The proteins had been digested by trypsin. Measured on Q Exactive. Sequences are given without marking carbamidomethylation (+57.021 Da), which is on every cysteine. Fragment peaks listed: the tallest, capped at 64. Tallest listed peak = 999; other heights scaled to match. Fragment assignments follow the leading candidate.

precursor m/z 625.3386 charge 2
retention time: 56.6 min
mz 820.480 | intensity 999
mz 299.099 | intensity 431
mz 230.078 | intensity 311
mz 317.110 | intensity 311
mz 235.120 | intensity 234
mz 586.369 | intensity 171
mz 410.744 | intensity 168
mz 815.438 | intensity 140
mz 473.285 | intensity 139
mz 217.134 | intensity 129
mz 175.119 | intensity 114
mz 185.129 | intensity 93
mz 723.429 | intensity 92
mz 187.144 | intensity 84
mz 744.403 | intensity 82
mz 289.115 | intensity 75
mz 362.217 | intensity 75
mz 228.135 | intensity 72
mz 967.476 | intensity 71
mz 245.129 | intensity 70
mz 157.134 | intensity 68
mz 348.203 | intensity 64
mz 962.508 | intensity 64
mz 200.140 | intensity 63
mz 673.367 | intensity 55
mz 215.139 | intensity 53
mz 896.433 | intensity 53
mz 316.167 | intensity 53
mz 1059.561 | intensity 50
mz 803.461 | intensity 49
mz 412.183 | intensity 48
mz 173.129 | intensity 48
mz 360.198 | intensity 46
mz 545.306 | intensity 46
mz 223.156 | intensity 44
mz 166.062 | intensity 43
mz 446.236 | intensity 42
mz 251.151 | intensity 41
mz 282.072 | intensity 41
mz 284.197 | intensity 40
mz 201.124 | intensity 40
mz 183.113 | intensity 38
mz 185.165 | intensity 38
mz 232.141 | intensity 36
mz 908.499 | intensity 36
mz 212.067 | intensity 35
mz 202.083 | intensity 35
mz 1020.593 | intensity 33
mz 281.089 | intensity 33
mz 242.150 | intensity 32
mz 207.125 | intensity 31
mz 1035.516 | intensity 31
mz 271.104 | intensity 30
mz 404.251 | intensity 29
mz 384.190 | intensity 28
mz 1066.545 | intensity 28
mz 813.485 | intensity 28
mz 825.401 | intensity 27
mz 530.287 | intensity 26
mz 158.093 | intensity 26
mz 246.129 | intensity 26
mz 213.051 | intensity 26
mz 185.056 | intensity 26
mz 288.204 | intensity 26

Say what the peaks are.
175.119 (y1), 232.141 (y2), 360.198 (y3), 473.285 (y4), 586.369 (y5), 723.429 (y6), 362.217 (y6 2+), 820.480 (y7), 410.744 (y7 2+), 1020.593 (y9), 230.078 (b2), 317.110 (b3), 158.093 (y1-NH3), 803.461 (y7-NH3), 212.067 (b2-H2O), 213.051 (b2-NH3), 299.099 (b3-H2O), 412.183 (b4-H2O), 202.083 (a2), 289.115 (a3), 173.129 (int(SI-CO)), 183.113 (int(SI-H2O)), 201.124 (int(SI)), 207.125 (int(PH-CO)), 223.156 (int(HI-CO)), 235.120 (int(PH)), 242.150 (int(IQ)), 251.151 (int(HI)), 348.203 (int(IPH))

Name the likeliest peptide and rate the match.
{"DNSIPHIIQGR": "secure"}

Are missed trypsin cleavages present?
Missed cleavages: none.

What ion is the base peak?
m/z 820.480 is due to y7, that is, the last 7 residues (PHIIQGR), charge 1+.

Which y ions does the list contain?
y1, y2, y3, y4, y5, y6, y7 and y9.